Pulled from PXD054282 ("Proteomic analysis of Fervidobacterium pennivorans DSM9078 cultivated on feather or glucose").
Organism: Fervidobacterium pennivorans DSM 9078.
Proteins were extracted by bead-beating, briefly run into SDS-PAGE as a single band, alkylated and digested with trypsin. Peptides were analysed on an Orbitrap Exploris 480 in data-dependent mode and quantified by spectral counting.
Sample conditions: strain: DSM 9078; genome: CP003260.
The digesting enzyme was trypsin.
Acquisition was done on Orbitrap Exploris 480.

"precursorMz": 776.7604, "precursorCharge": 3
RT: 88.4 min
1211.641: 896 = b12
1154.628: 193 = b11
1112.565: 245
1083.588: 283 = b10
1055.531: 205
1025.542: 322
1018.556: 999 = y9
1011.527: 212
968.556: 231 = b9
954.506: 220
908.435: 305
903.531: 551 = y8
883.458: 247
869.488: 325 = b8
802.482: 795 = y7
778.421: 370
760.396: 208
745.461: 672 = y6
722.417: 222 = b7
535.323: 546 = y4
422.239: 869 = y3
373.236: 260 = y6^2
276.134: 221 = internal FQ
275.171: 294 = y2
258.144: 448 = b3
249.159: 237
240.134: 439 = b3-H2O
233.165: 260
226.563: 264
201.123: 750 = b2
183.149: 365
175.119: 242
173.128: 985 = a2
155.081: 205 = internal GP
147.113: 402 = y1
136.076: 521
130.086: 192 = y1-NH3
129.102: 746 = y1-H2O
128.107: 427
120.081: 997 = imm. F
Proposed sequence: VTGITIHFVDAGVDTGPIIFQK (confident)
Modifications: none
Formula: C108H170N26O31
Monoisotopic mass: 2327.2525 Da
Error: +2.9 ppm
Explained intensity: 73%
Bond coverage: 16 of 21
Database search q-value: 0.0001
Source protein: Phosphoribosylglycinamide formyltransferase (purN, H9UES1)
Position in protein: 132-153
Measured neutral mass: 2327.259 Da